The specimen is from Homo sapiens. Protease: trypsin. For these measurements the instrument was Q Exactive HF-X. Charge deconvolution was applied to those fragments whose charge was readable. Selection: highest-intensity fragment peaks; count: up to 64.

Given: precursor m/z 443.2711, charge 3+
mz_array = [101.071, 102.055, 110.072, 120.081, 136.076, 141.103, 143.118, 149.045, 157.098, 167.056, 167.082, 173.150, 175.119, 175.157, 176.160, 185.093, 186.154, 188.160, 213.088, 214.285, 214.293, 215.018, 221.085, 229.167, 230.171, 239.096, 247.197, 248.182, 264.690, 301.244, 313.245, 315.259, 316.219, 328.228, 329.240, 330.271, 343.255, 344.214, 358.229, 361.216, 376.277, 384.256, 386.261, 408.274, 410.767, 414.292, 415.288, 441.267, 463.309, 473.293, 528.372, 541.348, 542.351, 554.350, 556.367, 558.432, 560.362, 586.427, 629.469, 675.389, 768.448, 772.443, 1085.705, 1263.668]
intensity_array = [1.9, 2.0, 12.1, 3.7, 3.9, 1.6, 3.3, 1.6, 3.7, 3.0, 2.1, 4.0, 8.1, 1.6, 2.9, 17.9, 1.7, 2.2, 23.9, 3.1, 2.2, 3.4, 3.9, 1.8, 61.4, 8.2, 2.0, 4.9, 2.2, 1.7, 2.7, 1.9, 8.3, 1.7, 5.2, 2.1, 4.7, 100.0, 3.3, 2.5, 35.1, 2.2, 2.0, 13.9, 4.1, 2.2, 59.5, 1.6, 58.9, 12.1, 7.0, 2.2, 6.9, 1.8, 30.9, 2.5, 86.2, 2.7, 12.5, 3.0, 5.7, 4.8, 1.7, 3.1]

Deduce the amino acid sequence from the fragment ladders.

Precursor (3+) at m/z 443.2711: neutral mass 1326.791 Da.

y ladder as read from the C-terminus, with water plus a proton (19.018) as the base:
y1 376.277: +357.259 = K(+229.16)
y2 463.309: +87.032 = S
y3 560.362: +97.053 = P
y4 675.389: +115.027 = D
y5 772.443: +97.054 = P
Gap from the last y ion to MH+: 555.36 = unidentified residues

The b ladder begins at 1.007 (a proton) and is read from the N-terminus:
b1 344.214: +343.207 = N with the terminal +229.16
b3 556.367: +212.153 = perhaps L/I + V (order unknown)
b5 768.448: +212.081 = perhaps D + P (order unknown)
From the final b ion to the full peptide (MH+, water subtracted): 541.34 = unidentified residues

So far the sequence reads [TMT6plex]-N{212.153}PDPSK[TMT6plex], with masses in place of the unread parts.

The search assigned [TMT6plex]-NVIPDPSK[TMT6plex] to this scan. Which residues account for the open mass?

212.153 Da is VI, whose residues add up to 212.152.
Calculated mass 1326.791 Da; observed 1326.791 Da.

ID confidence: 99%
Matched peaks: 157.098 = internal-PS-28 | 167.082 = internal-PS-18 | 185.093 = internal-PS | 213.088 = internal-PD | 230.171 = intact tag | 316.219 = a1 | 344.214 = b1 | 376.277 = y1 | 415.288 = a2 | 463.309 = y2 | 528.372 = a3 | 542.351 = y3-18 | 556.367 = b3 | 560.362 = y3 | 675.389 = y4 | 768.448 = b5 | 772.443 = y5